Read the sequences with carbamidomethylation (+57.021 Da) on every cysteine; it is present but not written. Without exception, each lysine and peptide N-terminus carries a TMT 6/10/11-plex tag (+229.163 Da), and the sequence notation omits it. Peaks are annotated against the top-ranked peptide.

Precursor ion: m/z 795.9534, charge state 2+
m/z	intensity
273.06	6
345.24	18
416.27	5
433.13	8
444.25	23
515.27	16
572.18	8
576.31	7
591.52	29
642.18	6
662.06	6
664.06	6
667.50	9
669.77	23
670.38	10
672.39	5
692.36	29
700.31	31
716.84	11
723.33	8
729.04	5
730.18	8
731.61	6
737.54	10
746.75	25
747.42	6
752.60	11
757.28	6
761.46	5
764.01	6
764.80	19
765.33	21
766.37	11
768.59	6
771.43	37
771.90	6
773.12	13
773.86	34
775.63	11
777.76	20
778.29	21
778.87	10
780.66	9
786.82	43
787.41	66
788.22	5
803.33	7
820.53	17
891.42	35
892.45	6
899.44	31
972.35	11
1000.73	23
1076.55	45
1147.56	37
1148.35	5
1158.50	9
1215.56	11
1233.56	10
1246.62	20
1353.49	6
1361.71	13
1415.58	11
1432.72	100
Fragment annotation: 433.13: y2+ +GK, 591.52: y4+ +GT, 692.36: y5+ +T, 820.53: y6+ +Q, 891.42: y7+ +A, 1076.55: y9+ +GQ, 1147.56: y10+ +A, 1246.62: y11+ +V, 345.24: b1+ +D, 444.25: b2+ +V, 515.27: b3+ +A, 572.18: b4+ +G, 700.31: b5+ +Q, 771.43: b6+ +A, 899.44: b7+ +Q, 1158.50: b10+ +TGT, 1215.56: b11+ +G, 803.33: y6-NH3+, 672.39: a5+, 786.82: p-H2O++, 892.45: y7+ iso1
Proposed sequence: DVAGQAQTGTGK 99%
Elemental formula: C61[13C]8H117N17[15N]2O23 | Monoisotopic mass: 1589.8779 Da | Mass error: +9.0 ppm | Bond coverage: 10 of 11 | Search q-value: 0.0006 | Observed mass: 1589.892 Da | Order taken from the database: G9-T10

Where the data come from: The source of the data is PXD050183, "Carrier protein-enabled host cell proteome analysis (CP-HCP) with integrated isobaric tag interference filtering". organism=Escherichia coli. Recorded for this sample: strain: DH5-alpha; material: cell lysate digest; medium: LB broth. Proteins were digested with trypsin. How were the spectra acquired? On Orbitrap Fusion, using CID. Fragments were measured at unit resolution, so match them within 0.5 m/z.